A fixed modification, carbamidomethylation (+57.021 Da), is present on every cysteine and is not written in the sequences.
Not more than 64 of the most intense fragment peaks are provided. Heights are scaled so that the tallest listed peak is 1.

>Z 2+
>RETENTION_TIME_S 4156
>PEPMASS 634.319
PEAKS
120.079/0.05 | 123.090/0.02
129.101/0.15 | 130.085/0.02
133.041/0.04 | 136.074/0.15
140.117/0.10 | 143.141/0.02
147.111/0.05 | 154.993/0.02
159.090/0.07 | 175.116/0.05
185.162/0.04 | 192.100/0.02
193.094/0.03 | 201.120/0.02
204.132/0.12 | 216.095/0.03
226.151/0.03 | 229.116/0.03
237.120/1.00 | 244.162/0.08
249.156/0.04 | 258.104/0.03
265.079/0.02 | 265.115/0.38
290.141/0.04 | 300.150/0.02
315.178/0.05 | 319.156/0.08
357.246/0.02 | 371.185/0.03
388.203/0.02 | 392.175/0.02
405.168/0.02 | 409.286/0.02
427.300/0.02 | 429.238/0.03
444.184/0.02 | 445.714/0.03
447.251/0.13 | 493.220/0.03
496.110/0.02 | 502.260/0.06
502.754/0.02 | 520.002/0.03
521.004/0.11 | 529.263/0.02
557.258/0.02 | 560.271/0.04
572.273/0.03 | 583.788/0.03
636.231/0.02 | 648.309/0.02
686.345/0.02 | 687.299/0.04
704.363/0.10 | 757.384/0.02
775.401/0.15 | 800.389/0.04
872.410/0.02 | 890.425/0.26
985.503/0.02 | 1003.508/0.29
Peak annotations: 147.111 y1; 204.132 y2; 319.156 y3; 447.251 y4; 704.363 y6; 775.401 y7; 388.203 y7^2+; 890.425 y8; 445.714 y8^2+; 1003.508 y9; 502.260 y9^2+; 583.788 y10^2+; 265.115 b2; 493.220 b4; 129.101 y1-H2O; 130.085 y1-NH3; 429.238 y4-H2O; 757.384 y7-H2O; 872.410 y8-H2O; 985.503 y9-H2O; 237.120 a2; 201.120 int. LD-CO; 229.116 int. LD; 258.104 int. DAA; 300.150 int. LDA; 315.178 int. WK; 371.185 int. LDAA; 392.175 int. YLD; 444.184 int. DAAW; 136.074 imm. Y; 159.090 imm. W
Suggested sequence: TYLDAAWKDGK
Reliability: 0.99
Modifications: none | Formula: C58H86N14O18 | Theoretical neutral mass: 1266.6245 Da | Share of listed intensity explained: 75% | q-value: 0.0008 | Precursor neutral mass: 1266.623 Da | Residues whose order the peaks leave open: A6-W7

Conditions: The sample was digested using trypsin. Mass spectrometer Orbitrap Exploris 480, fragmentation HCD.